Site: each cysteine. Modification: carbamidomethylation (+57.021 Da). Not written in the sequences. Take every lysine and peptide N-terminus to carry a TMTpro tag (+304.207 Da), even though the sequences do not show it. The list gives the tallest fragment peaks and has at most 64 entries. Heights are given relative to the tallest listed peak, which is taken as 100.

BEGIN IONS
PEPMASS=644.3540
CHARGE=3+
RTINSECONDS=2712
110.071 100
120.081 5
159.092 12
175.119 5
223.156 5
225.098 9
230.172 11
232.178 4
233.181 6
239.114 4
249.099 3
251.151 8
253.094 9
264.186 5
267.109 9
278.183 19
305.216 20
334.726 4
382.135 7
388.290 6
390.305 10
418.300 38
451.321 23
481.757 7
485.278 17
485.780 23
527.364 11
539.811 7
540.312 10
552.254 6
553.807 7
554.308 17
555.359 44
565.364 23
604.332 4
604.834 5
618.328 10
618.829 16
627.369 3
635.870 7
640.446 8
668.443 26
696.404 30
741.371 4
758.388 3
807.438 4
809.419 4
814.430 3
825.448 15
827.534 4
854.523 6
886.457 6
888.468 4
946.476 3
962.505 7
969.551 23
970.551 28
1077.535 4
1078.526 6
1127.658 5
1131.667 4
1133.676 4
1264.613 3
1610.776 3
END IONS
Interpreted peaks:
451.321 y1 +K
565.364 y2 +N
696.404 y3 +M
825.448 y4 +E
962.505 y5 +H
481.757 y5++
1077.535 y6 +D
418.300 b1 +L
555.359 b2 +H
278.183 b2++
668.443 b3 +L
334.726 b3++
854.523 b4 +W
969.551 b5 +D
485.278 b5++
553.807 b6++ +H
618.328 b7++ +E
807.438 y4-H2O
390.305 a1
527.364 a2
640.446 a3
223.156 internal HL-CO
225.098 internal DH-CO
239.114 internal HE-CO
249.099 internal HE-H2O
251.151 internal HL
253.094 internal DH
267.109 internal HE
382.135 internal DHE
552.254 internal HLWD
110.071 H immonium
159.092 W immonium
305.216 tag ion
618.829 b7++ M+1
970.551 b5 M+1
Interpretation: LHLWDHEMNK 0.99
Formula: C75[13C]14H137N19[15N]4O22S | Monoisotopic mass: 1930.0380 Da | Share of listed intensity explained: 77% | Cleavages seen: 9 of 9 | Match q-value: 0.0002 | Source protein: Exostosin-2 (EXT2, Q93063) | Location: 570-579 | Measured neutral mass: 1930.040 Da

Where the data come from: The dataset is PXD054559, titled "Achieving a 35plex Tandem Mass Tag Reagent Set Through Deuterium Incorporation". Derived from Homo sapiens. The sample: material: cells. The digesting enzyme was trypsin. How were the ions fragmented? By HCD.